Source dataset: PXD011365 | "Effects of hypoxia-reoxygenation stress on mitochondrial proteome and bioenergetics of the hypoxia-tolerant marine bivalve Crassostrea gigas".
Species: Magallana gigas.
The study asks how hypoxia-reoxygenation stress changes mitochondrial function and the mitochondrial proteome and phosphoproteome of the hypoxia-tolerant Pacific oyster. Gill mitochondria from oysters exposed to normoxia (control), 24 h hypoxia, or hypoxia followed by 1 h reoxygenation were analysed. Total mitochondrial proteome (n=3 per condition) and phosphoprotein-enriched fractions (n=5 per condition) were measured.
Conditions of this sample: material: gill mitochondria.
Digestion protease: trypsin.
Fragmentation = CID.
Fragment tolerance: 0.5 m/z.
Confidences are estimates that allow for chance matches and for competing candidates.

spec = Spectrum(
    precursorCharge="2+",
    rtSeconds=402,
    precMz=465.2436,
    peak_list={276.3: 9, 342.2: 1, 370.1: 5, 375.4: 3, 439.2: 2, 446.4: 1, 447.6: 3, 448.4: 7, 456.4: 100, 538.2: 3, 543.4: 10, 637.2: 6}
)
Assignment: QGSNPAVTR - 99%
Theoretical neutral mass: 928.4726 Da
Error: +0.0 ppm
Backbone bonds with an ion: 3 of 8
Precursor neutral mass: 928.473 Da
Annotation: 276.3 (y(2)), 370.1 (b(4)-NH3), 375.4 (y(3)), 456.4 (precursor-H2O 2+), 538.2 (b(6)-NH3), 543.4 (y(5)), 637.2 (b(7)-NH3)